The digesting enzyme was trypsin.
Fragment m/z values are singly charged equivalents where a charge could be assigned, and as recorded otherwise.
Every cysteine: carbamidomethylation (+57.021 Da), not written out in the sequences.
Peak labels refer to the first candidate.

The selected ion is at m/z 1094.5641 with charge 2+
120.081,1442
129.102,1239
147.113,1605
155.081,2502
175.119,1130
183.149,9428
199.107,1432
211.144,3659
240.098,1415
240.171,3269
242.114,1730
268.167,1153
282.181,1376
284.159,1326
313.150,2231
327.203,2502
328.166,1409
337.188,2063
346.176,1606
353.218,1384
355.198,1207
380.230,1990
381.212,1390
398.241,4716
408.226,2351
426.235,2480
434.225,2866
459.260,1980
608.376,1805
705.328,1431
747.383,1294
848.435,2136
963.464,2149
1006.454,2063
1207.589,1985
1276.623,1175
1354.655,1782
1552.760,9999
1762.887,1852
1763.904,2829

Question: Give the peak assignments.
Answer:
147.113 y1
434.225 y4
747.383 y7
848.435 y8
963.464 y9
1207.589 y11
1354.655 y12
1552.760 y14
1762.887 y16
313.150 b4
426.235 b5
129.102 y1-H2O
408.226 b5-H2O
398.241 a5
242.114 int(SGP)
268.167 int(GPI)
328.166 int(PTF-H2O)
346.176 int(PTF)
355.198 int(SGPI)
459.260 int(LPTF)
705.328 int(PTFLMD)
120.081 Imm-F
1763.904 y16 13C

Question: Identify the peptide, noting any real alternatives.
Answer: ASGPIPLPTFLMDTAEITADK
ID confidence: 99%

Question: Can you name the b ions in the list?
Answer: b4 and b5.

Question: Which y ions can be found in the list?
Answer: y1, y4, y7, y8, y9, y11, y12, y14 and y16.

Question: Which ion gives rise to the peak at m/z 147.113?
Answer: Peak m/z 147.113 -> y1: the last residue (K), charge 1+.

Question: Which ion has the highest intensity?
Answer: m/z 1552.760 = y14; the last 14 residues (PTFLMDTAEITADK), charge 1+.